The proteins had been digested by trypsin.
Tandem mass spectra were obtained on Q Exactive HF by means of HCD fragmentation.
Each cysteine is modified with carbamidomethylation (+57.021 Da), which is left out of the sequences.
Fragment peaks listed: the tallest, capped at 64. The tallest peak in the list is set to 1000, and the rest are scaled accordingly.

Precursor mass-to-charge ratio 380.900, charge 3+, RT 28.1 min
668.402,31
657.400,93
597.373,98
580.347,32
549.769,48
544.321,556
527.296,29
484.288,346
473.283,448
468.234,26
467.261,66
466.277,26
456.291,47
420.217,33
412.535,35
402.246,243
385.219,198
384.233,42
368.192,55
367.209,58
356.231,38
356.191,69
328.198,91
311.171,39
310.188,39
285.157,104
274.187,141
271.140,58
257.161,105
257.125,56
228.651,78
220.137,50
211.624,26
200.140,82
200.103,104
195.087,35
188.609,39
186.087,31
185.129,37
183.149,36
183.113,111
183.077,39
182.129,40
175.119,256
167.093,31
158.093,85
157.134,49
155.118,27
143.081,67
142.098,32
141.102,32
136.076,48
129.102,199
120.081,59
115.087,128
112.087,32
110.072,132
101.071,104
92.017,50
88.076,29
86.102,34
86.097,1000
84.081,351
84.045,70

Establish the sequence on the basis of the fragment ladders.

The precursor's neutral mass is 1139.678 Da, given m/z 380.900 and charge 3+.

y ladder, read from the C-terminal end, beginning with water plus a proton (19.018):
y1 175.119: +156.101 = R
y2 274.187: +99.068 = V
y3 402.246: +128.059 = Q
y4 473.283: +71.037 = A
y5 544.321: +71.038 = A
y6 657.400: +113.079 = L/I
Gap between the last y ion and the whole peptide (MH+): 483.29 = a stretch of undetermined residues

b series, N-terminal residue first, counted from a proton (1.007):
b2 200.140: +199.133 = a gap that fits A + K (order open)
b3 328.198: +128.058 = Q
b4 385.219: +57.021 = G
b5 484.288: +99.069 = V
b6 597.373: +113.085 = L/I

So far the sequence reads <gap 199.133>QGVLAAQVR, with masses in place of the unread parts. L is written for L/I.

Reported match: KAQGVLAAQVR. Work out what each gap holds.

- KA: calculated 199.132, observed 199.133
Peptide mass: 1139.677 Da (calculated).

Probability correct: 99%
Labelled peaks: [(86.097, "Imm-L/I"), (544.321, "y5"), (473.283, "y4"), (84.081, "Imm-K-NH3"), (484.288, "b5"), (175.119, "y1"), (402.246, "y3"), (385.219, "b4"), (274.187, "y2"), (115.087, "int(AA-CO)"), (183.113, "b2-NH3"), (257.161, "y2-NH3"), (101.071, "Imm-Q"), (200.103, "int(AQ)"), (285.157, "int(QGV)"), (597.373, "b6"), (657.400, "y6"), (328.198, "b3"), (158.093, "y1-NH3"), (200.140, "b2"), (84.045, "Imm-Q-NH3"), (356.191, "int(AQGV)"), (143.081, "int(AA)"), (467.261, "b5-NH3"), (271.140, "int(AAQ)"), (367.209, "b4-H2O"), (257.125, "int(AQG)"), (368.192, "b4-NH3"), (157.134, "int(LA-CO)"), (456.291, "a5"), (384.233, "y3-H2O"), (182.129, "b2-H2O"), (310.188, "b3-H2O"), (311.171, "b3-NH3"), (185.129, "int(LA)"), (112.087, "Imm-R-NH3"), (580.347, "b6-NH3"), (186.087, "int(QG)"), (527.296, "y5-NH3"), (466.277, "b5-H2O")]